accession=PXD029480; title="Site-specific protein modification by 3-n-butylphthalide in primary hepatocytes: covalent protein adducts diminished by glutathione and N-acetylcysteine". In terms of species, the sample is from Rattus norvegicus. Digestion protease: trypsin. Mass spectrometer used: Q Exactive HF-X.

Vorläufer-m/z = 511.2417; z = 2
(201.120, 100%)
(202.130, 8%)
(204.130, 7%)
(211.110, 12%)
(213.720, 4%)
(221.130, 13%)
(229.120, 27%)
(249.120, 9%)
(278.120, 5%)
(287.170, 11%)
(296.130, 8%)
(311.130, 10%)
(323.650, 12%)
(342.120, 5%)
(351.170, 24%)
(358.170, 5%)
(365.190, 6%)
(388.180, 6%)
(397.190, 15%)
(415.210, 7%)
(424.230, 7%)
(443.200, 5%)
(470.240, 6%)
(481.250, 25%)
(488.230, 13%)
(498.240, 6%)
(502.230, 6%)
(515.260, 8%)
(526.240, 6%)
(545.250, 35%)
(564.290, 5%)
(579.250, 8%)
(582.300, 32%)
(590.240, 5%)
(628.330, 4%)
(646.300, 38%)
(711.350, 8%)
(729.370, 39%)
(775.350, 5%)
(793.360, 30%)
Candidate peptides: {"EVFTGHM[Oxidation]GK": "almost certain, 99%"}
Modified residues: oxidation on M7
Formula: C44H68N12O14S
Calculated mass: 1020.4699 Da
Explained intensity: 77%
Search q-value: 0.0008
Specificity: one end was not made by the enzyme
Residues whose order the peaks leave open: E1-V2, M7-K9
Fragment assignments:
m/z 201.120: a2
m/z 211.110: b2-H2O
m/z 229.120: b2
m/z 287.170: y3-CH4SO
m/z 323.650: y6++
m/z 351.170: y3
m/z 358.170: b3-H2O
m/z 365.190: y7-CH4SO++
m/z 388.180: y7-H2O++
m/z 397.190: y7++
m/z 424.230: y4-CH4SO
m/z 481.250: y5-CH4SO
m/z 488.230: y4
m/z 502.230: prec-H2O++
m/z 545.250: y5
m/z 582.300: y6-CH4SO
m/z 646.300: y6
m/z 729.370: y7-CH4SO
m/z 775.350: y7-H2O
m/z 793.360: y7